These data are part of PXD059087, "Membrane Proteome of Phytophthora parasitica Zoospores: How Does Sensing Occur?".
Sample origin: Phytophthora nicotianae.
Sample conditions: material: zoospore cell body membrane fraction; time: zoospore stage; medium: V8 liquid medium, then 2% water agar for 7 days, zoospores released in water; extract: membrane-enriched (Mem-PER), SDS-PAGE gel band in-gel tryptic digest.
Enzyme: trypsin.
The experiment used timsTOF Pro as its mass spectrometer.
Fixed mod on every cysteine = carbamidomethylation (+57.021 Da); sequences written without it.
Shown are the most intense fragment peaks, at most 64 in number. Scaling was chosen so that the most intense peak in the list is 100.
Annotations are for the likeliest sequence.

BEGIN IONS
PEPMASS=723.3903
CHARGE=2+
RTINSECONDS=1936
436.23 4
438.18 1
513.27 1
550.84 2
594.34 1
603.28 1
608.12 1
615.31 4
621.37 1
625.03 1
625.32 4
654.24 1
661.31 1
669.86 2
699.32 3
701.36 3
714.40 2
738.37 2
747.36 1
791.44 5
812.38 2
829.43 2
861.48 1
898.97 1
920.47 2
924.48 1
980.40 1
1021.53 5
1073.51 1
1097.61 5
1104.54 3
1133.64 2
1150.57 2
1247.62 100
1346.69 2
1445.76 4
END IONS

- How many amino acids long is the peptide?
  The peptide is 13 residues long.

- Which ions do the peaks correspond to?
  - 436.23: y4
- 615.31: y11-H2O(2+)
- 699.32: int(PETQ(deam)EL)
- 791.44: y7
- 920.47: y8
- 1021.53: y9
- 1150.57: y10
- 1247.62: y11
- 1346.69: y12
- 1445.76: p

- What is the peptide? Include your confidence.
  VVPETQ(deam)ELIFGGR - 99%

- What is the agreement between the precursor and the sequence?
  Compared with the calculated m/z (723.3854), the error amounts to +6.8 ppm.

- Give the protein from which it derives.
  AMP-dependent synthetase/ligase domain-containing protein (L917_20861, W2JZE6), residues 440 to 452 (not unique: other genes encoding it, 2).

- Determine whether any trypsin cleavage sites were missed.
  None.

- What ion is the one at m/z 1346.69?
  At m/z 1346.69: y12, corresponding to the last 12 residues (VPETQELIFGGR), charge 1+.